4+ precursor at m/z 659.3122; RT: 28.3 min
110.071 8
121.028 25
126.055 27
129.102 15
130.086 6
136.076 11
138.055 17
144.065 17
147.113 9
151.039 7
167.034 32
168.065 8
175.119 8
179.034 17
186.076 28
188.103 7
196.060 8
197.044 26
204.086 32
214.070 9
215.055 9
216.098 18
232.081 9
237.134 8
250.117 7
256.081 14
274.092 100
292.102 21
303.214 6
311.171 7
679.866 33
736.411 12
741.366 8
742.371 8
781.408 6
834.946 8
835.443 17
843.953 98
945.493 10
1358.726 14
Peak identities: none made
Top hit: not identified

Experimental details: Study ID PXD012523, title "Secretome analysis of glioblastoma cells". The sample is from Homo sapiens. The peptides result from digestion with trypsin. The spectra come from Q Exactive, and fragmentation was by HCD.